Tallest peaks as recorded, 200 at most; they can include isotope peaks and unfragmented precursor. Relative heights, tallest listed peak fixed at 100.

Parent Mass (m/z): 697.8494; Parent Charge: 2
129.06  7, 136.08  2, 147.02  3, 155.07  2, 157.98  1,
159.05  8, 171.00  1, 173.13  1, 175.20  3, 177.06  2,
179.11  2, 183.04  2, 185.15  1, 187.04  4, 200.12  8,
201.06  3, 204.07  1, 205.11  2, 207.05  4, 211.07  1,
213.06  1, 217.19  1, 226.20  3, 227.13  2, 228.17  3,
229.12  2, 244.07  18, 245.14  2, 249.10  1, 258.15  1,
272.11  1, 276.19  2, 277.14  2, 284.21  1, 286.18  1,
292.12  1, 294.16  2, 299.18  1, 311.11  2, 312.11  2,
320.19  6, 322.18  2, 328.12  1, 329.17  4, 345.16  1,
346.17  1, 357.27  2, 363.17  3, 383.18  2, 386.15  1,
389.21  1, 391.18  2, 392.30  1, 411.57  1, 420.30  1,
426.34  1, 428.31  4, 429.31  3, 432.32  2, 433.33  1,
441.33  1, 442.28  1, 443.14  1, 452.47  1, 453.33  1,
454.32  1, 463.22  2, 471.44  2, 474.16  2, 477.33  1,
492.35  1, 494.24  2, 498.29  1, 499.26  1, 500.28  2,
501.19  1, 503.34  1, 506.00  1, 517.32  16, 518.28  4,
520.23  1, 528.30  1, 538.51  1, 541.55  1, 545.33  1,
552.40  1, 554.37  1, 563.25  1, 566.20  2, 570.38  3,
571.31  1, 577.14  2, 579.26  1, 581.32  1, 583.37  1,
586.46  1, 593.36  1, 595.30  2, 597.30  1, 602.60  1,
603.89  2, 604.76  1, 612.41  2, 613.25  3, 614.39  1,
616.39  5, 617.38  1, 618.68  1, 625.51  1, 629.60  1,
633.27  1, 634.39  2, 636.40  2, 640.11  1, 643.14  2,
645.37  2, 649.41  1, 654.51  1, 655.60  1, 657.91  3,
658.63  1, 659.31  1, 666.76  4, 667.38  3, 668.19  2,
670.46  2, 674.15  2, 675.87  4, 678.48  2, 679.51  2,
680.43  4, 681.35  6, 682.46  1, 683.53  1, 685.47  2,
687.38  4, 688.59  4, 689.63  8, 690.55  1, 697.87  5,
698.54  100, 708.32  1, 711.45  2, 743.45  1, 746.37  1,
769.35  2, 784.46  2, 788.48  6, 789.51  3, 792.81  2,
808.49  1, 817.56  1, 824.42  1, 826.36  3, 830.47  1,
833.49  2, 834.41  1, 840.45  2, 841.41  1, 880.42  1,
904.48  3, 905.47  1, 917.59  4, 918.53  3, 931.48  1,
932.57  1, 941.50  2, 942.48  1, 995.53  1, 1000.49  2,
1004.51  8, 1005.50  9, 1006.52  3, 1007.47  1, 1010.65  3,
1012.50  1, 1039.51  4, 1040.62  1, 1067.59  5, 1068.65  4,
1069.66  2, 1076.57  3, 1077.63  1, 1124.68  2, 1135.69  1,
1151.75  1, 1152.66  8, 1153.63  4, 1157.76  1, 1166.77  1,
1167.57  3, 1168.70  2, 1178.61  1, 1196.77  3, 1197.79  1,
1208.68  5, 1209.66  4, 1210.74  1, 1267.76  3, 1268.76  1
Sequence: SVGFSETAVPGSTR, probability 99%
Molecular formula: C59H95N17O22
Monoisotopic mass: 1393.6838 Da
Backbone bonds with an ion: 11 of 13
From protein: Periaxin (Prx, O55103)
Residues: 1369-1382
Protein's organism: Mus musculus
Fragment matches: 159.05: a2, 175.20: y1, 187.04: b2, 226.20: b3-18, 244.07: b3, 258.15: y2-18, 276.19: y2, 345.16: y3-18, 346.17: y3-17, 391.18: b4, 420.30: y4, 500.28: y5-17, 517.32: y5, 518.28: y5 13C, 579.26: a6, 616.39: y6, 617.38: y6 13C, 687.38: y7, 708.32: b7, 788.48: y8, 789.51: y8 13C, 917.59: y9, 1004.51: y10, 1208.68: y12, 1209.66: y12 13C

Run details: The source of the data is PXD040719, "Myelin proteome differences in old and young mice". Biological source: Mus musculus. Experimental condition: strain: C57BL/6J; material: sciatic nerve myelin fraction (pooled nerves); extract: myelin isolated by sucrose gradient ultracentrifugation. Digested with trypsin. Which instrument and fragmentation? Orbitrap Fusion Lumos and HCD. Fragment m/z values are accurate only to about 0.5.